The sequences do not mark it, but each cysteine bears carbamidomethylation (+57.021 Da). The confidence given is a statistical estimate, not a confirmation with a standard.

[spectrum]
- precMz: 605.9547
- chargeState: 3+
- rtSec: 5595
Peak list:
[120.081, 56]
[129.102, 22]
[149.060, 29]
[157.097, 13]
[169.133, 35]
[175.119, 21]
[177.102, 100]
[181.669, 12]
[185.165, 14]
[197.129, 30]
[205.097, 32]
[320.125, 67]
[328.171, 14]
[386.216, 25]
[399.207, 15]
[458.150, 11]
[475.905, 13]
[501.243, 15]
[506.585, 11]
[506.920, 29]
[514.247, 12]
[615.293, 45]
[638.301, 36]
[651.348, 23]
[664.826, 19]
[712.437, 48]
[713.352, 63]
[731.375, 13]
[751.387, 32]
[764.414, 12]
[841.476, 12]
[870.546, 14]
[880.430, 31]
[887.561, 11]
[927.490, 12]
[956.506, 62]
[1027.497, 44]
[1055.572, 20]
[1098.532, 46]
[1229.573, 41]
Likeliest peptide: GFDAPVMAFELHDNPR
How sure: high
Lower-ranked matches: none
PTMs: none
Chemical formula: C81H118N22O24S
Bonds covered: 13 of 15
Source protein: Uncharacterized protein Rv2212 (Rv2212, P9WMU7)
Taxon: Mycobacterium tuberculosis
Order not fixed by the main ion series: G1-F2, N14-P15
Annotated peaks:
m/z 120.081: Imm-F
m/z 169.133: int. PV-CO
m/z 175.119: y1
m/z 177.102: a2
m/z 197.129: int. PV
m/z 205.097: b2
m/z 320.125: b3
m/z 328.171: int. PVM
m/z 386.216: y3
m/z 399.207: int. APVM
m/z 501.243: y4
m/z 514.247: y8(2+)
m/z 615.293: y10(2+)
m/z 638.301: y5
m/z 664.826: y11(2+)
m/z 713.352: y12(2+)
m/z 751.387: y6
m/z 880.430: y7
m/z 1027.497: y8
m/z 1098.532: y9
m/z 1229.573: y10

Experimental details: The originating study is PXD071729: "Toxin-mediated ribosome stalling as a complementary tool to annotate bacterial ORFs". The analysed material came from Mycobacterium tuberculosis H37Rv. Digested with trypsin. What were the spectra measured on? Orbitrap Eclipse.